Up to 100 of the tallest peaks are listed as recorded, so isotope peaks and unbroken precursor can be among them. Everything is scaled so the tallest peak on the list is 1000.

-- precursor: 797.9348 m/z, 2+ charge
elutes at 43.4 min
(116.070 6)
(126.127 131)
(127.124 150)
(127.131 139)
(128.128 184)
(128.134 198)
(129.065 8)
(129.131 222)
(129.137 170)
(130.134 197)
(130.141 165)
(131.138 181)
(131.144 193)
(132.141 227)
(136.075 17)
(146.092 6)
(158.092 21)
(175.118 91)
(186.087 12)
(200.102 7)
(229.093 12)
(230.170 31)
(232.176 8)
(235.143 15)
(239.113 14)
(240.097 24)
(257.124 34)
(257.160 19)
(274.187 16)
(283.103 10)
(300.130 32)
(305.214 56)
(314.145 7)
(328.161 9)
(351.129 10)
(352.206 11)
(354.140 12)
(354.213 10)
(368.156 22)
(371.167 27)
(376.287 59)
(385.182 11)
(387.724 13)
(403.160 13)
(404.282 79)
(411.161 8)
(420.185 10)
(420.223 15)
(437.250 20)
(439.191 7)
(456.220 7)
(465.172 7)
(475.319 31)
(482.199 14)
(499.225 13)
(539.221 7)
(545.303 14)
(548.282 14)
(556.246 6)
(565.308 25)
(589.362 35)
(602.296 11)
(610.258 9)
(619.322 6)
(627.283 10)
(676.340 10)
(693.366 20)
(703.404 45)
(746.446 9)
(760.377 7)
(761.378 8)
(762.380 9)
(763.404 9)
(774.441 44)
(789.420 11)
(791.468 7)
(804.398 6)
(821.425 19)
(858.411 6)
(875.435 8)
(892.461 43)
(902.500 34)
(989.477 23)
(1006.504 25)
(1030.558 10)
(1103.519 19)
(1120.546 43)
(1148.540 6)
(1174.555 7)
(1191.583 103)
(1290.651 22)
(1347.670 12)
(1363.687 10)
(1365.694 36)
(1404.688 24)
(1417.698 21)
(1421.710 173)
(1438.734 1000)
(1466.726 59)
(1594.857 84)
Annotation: 175.118 = y1+, 274.187 = y2+, 437.250 = y3+, 565.308 = y4+, 693.366 = y5+, 821.425 = y6+, 892.461 = y7+, 1006.504 = y8+, 1120.546 = y9+, 1191.583 = y10+, 404.282 = b1+, 475.319 = b2+, 589.362 = b3+, 703.404 = b4+, 774.441 = b5+, 902.500 = b6+, 1030.558 = b7+, 158.092 = y1-NH3+, 257.160 = y2-NH3+, 420.223 = y3-NH3+, 548.282 = y4-NH3+, 676.340 = y5-NH3+, 804.398 = y6-NH3+, 875.435 = y7-NH3+, 989.477 = y8-NH3+, 1103.519 = y9-NH3+, 1174.555 = y10-NH3+, 376.287 = a1+, 746.446 = a5+, 789.420 = p-NH3++, 1594.857 = p+, 300.130 = int. ANN, 314.145 = int. NAQ, 328.161 = int. AQQ, 371.167 = int. ANNA, 385.182 = int. QQQ, 420.185 = int. QQY, 456.220 = int. AQQQ, 136.075 = immonium Y, 305.214 = intact tag, 126.127 = tag reporter, 127.124 = tag reporter, 127.131 = tag reporter, 128.128 = tag reporter, 128.134 = tag reporter, 129.131 = tag reporter, 129.137 = tag reporter, 130.134 = tag reporter, 130.141 = tag reporter, 131.138 = tag reporter, 131.144 = tag reporter, 132.141 = tag reporter
Candidate sequences:
1. [TMTpro]-VANNAQQQYVR - 0.99
Modifications: a TMTpro tag on the N-terminus; Mass error: +0.2 ppm; Bonds covered: 10 of 10; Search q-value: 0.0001; Source protein: ATP-dependent RNA helicase DDX54 (Ddx54, Q8K4L0); Organism: Mus musculus; Residues whose order the peaks leave open: none

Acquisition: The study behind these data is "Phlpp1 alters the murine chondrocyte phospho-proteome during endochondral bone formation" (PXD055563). Sample organism: Mus musculus. Sample conditions: material: chondrocytes; extract: total protein (unenriched); fraction: 11. The peptides result from digestion with trypsin. Acquisition instrument: Orbitrap Fusion Lumos.